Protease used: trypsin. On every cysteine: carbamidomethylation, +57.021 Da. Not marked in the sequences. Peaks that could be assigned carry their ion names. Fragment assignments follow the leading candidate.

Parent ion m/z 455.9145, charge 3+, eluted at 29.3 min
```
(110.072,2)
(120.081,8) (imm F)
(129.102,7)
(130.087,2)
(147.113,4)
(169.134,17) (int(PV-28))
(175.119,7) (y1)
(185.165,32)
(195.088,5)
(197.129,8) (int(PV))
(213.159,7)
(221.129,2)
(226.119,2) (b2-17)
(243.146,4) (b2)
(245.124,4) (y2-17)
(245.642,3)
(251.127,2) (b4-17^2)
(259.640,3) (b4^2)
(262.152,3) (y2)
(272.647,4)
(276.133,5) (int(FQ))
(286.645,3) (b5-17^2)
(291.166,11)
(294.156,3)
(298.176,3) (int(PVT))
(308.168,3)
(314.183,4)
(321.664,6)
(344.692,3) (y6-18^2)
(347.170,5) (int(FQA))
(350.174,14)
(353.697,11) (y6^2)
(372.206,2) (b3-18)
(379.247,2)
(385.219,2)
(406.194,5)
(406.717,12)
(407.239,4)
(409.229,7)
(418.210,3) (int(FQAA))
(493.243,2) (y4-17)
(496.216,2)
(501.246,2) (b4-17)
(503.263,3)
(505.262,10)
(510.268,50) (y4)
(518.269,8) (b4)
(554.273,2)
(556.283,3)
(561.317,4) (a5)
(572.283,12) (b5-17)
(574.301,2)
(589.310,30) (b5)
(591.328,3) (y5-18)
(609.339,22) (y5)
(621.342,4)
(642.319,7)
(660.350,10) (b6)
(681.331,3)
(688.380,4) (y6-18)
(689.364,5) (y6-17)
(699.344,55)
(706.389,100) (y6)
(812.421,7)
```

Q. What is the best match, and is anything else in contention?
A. NKFQAAPVTFSR
P(correct): 0.99

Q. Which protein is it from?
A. Arginine biosynthesis bifunctional protein ArgJ, mitochondrial (SMACR_03990, A0A8S8ZZZ4), residues 94 to 105.

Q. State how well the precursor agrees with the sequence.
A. The mass error is +1.2 ppm, as the calculated m/z is 455.9140.

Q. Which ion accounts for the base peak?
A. The peak at m/z 706.389 is assigned to y6, which represents the last 6 residues (PVTFSR), charge 1+.

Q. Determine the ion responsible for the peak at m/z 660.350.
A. At m/z 660.350: b6, corresponding to the first 6 residues (NKFQAA), charge 1+.